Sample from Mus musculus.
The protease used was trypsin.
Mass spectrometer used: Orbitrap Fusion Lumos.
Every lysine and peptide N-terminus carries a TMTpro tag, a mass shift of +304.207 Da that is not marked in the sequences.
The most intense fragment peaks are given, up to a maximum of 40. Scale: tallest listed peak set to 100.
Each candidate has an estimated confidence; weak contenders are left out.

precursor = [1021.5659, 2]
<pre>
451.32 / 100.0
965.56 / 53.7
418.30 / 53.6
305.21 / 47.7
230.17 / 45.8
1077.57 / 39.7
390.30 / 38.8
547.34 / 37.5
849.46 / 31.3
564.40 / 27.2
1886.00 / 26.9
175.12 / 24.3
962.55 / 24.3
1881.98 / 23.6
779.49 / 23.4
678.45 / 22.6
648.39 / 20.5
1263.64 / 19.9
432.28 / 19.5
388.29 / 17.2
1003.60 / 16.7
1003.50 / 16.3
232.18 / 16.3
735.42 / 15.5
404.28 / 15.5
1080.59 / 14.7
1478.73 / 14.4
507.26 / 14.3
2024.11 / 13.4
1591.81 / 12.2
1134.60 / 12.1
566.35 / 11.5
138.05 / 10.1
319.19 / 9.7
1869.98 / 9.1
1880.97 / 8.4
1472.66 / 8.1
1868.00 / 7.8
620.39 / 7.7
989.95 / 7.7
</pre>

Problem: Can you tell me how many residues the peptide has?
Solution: The peptide has 13 residues.

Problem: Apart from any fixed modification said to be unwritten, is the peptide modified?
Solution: No, there is none to report.

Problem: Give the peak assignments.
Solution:
y_1: 451.32
y_2: 564.40
y_3: 678.45
y_4: 779.49
y_6: 965.56
y_7: 1080.59
b_1: 418.30
b_2: 547.34
b_3: 648.39
b_4: 735.42
b_5: 849.46
b_6: 962.55
b_7: 1077.57
b_8: 1134.60
b_9: 1263.64
b_11: 1478.73
b_12: 1591.81
a_1: 390.30
a_3: 620.39
whole tag: 305.21

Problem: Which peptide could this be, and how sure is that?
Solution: {"IETSNLDGETNLK": "99%"}